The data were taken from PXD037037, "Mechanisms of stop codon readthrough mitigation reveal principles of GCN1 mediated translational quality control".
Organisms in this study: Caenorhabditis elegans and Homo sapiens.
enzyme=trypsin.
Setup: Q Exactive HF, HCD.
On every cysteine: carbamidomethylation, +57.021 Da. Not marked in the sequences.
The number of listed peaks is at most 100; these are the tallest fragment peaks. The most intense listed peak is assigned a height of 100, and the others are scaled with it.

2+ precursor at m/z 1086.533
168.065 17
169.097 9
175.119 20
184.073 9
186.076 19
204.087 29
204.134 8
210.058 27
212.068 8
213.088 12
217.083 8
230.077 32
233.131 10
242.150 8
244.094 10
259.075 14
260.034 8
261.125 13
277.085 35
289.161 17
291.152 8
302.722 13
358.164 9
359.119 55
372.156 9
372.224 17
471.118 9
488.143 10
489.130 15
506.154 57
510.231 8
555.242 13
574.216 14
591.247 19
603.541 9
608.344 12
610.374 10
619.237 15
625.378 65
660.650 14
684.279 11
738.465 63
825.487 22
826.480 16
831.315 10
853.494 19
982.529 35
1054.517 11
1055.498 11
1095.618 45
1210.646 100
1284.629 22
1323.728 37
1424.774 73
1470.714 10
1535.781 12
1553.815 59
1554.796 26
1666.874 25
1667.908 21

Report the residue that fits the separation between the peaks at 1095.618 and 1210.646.
With a residue mass of 115.027, aspartate (D) matches the gap of 115.028.

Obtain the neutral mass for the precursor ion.
2171.051 Da, which is the difference m/z − 1.00728 multiplied by 2.

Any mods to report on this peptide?
Yes, report oxidation on M4.

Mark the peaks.
372.22	y3 +PQK
625.38	y5 +PR
738.47	y6 +L
853.49	y7 +D
982.53	y8 +E
1095.62	y9 +I
1210.65	y10 +D
1323.73	y11 +I
1424.77	y12 +T
1553.82	y13 +E
230.08	b2 +DN
359.12	b3 +E
506.15	b4 +M(+15.99)
619.24	b5 +L
608.34	y5-NH3
212.07	b2-H2O
488.14	b4-H2O
489.13	b4-NH3
555.24	b5-CH4SO
684.28	b6-CH4SO
831.32	b7-H2O
591.25	a5
233.13	int M(+15.99)L-CO
244.09	int NE
259.08	int EM(+15.99)-H2O
261.13	int M(+15.99)L
277.09	int EM(+15.99)
358.16	int DIE

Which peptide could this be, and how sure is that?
{"DNEM(+15.99)LETIDIEDLPRPQK": "99%"}